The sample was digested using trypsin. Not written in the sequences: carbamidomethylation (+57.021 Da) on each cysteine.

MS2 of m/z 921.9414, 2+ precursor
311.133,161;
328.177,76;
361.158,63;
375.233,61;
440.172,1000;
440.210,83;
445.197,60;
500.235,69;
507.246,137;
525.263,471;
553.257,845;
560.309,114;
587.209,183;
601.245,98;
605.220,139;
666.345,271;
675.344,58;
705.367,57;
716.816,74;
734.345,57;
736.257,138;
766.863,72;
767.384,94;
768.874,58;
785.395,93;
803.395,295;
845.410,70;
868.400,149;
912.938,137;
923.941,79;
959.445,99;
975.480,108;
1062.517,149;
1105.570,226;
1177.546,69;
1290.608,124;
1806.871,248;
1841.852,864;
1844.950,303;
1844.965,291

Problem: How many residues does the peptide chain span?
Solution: 17 residues.

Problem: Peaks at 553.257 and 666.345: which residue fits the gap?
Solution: With a residue mass of 113.084, leucine or isoleucine (L/I) matches the gap of 113.088.

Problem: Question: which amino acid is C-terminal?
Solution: That is arginine (R).

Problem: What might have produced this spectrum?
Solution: (-17.03)-QAQEILDSATQDANSIR
Assignment confidence: very strong, 99%

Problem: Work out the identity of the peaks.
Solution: b4 (440.172), b5 (553.257), a5 (525.263), y7 (803.395), b6 (666.345), b3 (311.133), b8 (868.400), y10 (1062.517), prec-H2O++ (912.938), y12 (1290.608), y5 (560.309), y9 (975.480), y7-H2O (785.395), y14++ (766.863), y11 (1177.546), y3 (375.233), y6 (675.344)

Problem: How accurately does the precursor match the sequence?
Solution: We calculate m/z 921.9450, so the error is -4.0 ppm.

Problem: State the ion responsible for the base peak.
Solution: Peak m/z 440.172 -> b4: the first 4 residues (QAQE), charge 1+.

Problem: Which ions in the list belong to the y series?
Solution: y3, y5, y6, y7, y9, y10, y11, y12 and y14.